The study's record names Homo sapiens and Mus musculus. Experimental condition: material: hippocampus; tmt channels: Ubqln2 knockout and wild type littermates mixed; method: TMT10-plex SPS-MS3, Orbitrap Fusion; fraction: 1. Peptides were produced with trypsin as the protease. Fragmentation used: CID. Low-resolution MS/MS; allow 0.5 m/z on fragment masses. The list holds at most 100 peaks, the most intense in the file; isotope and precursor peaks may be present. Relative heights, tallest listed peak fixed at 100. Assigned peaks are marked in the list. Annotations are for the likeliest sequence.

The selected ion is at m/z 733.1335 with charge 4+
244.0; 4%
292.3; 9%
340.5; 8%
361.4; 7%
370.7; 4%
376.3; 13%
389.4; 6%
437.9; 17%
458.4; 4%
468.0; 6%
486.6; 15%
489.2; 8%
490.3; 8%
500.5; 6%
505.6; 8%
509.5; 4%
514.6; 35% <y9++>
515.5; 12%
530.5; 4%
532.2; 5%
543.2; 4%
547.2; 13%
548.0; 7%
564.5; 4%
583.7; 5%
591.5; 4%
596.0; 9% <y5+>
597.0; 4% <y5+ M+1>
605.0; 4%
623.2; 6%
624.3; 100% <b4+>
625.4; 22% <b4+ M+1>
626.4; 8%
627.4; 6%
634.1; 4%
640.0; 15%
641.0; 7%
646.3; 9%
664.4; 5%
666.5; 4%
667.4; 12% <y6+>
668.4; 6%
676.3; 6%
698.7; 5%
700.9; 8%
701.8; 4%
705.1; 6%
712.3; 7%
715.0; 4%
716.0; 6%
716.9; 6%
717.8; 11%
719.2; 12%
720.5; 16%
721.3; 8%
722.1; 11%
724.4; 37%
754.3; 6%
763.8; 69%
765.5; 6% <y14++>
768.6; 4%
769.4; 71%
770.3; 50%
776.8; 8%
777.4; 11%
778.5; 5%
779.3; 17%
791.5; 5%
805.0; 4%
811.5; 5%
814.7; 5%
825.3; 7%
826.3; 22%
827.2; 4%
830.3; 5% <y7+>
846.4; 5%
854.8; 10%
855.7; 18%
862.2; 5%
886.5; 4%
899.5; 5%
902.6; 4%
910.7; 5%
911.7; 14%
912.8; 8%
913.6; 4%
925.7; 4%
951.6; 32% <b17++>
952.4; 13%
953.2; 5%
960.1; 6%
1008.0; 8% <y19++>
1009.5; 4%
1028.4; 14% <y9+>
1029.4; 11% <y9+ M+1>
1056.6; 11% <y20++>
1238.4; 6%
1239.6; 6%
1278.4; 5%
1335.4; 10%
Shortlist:
1. [TMT6plex]-EPPAPPPPPPPPPPPPLPTYASC[Carbamidomethyl]SSR	very high, 99%
Modified residues: a TMT 6/10/11-plex tag on the N-terminus and carbamidomethylation on C23; Monoisotopic mass: 2928.5047 Da; Precursor mass error: +0.1 ppm; Share of listed intensity explained: 24%; Cleavages seen: 8 of 25; Protein: WAS/WASL-interacting protein family member 3 (Wipf3, P0C7L0); Location: 295-320; Order not fixed by the main ion series: E1-A4, P13-L17, P18-T19, S22-R26